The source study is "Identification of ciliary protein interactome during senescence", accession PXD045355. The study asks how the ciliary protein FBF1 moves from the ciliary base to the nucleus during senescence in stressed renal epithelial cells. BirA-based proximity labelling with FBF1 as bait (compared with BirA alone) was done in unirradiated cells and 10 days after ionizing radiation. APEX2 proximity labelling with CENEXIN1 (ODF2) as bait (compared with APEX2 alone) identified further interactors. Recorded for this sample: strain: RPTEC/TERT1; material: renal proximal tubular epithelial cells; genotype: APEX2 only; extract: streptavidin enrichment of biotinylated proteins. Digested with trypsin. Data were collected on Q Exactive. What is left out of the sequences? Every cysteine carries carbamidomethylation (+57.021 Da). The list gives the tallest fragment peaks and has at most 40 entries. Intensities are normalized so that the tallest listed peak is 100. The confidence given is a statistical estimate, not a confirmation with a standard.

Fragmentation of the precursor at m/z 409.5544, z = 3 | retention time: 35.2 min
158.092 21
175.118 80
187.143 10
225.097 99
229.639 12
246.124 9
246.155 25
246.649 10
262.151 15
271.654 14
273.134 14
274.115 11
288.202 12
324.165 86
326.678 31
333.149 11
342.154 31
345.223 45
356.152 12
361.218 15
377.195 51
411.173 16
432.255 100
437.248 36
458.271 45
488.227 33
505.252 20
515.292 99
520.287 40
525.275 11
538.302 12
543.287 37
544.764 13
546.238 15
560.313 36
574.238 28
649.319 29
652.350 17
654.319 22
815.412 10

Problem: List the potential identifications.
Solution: SHVLTEQSGLR
Probability correct: 0.99
Lower-ranked matches: none

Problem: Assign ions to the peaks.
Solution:
| m/z | ion |
|---|---|
| 158.092 | y1-NH3+ |
| 175.118 | y1+ |
| 225.097 | b2+ |
| 271.654 | y5-H2O++ |
| 288.202 | y2+ |
| 324.165 | b3+ |
| 345.223 | y3+ |
| 432.255 | y4+ |
| 437.248 | b4+ |
| 520.287 | b5-H2O+ |
| 543.287 | y5-NH3+ |
| 560.313 | y5+ |

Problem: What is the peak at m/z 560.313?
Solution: You are looking at y5+ at m/z 560.313, which corresponds to the last 5 residues (QSGLR), charge 1+.

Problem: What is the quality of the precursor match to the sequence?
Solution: The theoretical m/z is 409.5544, which gives an error of -0.1 ppm.